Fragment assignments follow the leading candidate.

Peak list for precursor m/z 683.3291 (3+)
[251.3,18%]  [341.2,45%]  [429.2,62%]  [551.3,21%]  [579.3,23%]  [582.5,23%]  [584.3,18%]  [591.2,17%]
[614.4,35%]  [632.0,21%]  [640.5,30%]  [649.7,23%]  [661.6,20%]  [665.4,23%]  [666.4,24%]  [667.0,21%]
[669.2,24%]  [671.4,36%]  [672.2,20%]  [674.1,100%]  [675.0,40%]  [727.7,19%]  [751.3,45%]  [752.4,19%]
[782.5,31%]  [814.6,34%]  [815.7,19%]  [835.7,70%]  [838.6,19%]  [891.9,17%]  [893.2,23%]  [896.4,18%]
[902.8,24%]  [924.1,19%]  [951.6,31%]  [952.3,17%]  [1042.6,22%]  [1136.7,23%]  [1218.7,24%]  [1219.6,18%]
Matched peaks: [(579.3, "y5"), (341.2, "y6^2+"), (751.3, "y7"), (838.6, "y8"), (1042.6, "y10"), (924.1, "y18^2+"), (893.2, "b9"), (649.7, "b13^2+"), (951.6, "b19^2+"), (814.6, "y16-18^2+"), (640.5, "b13-18^2+"), (752.4, "y7 M+1")]
Assignment: NSNSFQGTGIGFSATFDAVK
Est. probability: 90%
Other candidates: none
Mods: none | Mass error: +0.4 ppm | Intensity explained: 29% | Bonds covered: 8 of 19 | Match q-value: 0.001 | Measured neutral mass: 2046.965 Da

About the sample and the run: The study covers Bathymodiolus thermophilus and Bathymodiolus azoricus. The sample was digested using trypsin. The fragment scans are low resolution (about ±0.5 m/z).